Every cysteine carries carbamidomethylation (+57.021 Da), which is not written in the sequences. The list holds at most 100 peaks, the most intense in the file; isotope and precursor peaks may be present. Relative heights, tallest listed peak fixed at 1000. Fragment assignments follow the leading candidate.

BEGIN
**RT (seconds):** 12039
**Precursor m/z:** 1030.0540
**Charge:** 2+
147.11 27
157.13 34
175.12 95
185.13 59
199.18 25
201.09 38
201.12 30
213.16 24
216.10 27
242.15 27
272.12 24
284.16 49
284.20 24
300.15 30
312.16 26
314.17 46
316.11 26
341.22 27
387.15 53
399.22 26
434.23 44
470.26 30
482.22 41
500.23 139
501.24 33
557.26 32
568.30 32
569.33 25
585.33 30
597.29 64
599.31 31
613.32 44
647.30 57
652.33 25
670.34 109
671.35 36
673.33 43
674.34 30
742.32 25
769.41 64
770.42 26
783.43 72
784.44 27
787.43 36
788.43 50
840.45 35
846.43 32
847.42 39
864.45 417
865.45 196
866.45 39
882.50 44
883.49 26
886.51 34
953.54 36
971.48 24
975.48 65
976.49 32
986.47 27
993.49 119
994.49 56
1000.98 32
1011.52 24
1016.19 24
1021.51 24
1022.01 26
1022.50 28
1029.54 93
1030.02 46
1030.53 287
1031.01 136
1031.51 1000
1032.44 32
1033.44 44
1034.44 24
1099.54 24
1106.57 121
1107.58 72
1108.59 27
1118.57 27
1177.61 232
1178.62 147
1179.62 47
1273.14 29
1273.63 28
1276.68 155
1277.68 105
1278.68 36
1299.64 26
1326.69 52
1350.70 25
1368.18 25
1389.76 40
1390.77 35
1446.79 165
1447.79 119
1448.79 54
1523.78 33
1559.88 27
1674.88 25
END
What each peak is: 864.45 [y8] | 1177.61 [y11] | 865.45 [y8 isotope] | 1446.79 [y14] | 1276.68 [y12] | 1178.62 [y11 isotope] | 500.23 [b5] | 1106.57 [y10] | 1447.79 [y14 isotope] | 993.49 [y9] | 670.34 [b7] | 1277.68 [y12 isotope] | 1107.58 [y10 isotope] | 783.43 [b8] | 975.48 [y9-H2O] | 597.29 [y5] | 185.13 [b2] | 647.30 [int(PGLYTD)] | 994.49 [y9 isotope] | 1448.79 [y14 2nd isotope] | 387.15 [int(AEAD)] | 1179.62 [y11 2nd isotope] | 314.17 [b3] | 434.23 [y4] | 613.32 [b6] | 882.50 [b9] | 482.22 [b5-H2O] | 1389.76 [y13] | 847.42 [y8-NH3] | 866.45 [y8 2nd isotope] | 201.09 [int(AE)] | 953.54 [b10] | 1278.68 [y12 2nd isotope] | 671.35 [b7 isotope] | 1390.77 [y13 isotope] | 157.13 [a2] | 501.24 [b5 isotope] | 846.43 [y8-H2O] | 976.49 [y9-H2O isotope] | 585.33 [a6] | 201.12 [y2-NH3] | 300.15 [int(ADI)] | 147.11 [y1] | 1108.59 [y10 2nd isotope] | 1559.88 [y15] | 341.22 [int(GLVA)] | 316.11 [int(EAD)] | 399.22 [int(DIGL)] | 652.33 [b7-H2O] | 1674.88 [y16] | 213.16 [int(LV)] | 284.20 [int(IGL)] | 272.12 [int(AEA)]
Peptide candidates:
1. IAEADIGLVALEPGLYTDAK [0.99]
Calculated mass: 2058.0885 Da | Mass error: +2.4 ppm | Matched intensity: 55% | Bonds covered: 14 of 19 | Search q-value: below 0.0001 | Observed mass: 2058.093 Da | Order not shown by the fragments: I1-A2, P13-L15, T17-A19

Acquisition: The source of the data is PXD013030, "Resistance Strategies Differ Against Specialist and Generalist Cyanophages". Protein cleavage by trypsin. The spectra come from Q Exactive, and fragmentation was by HCD.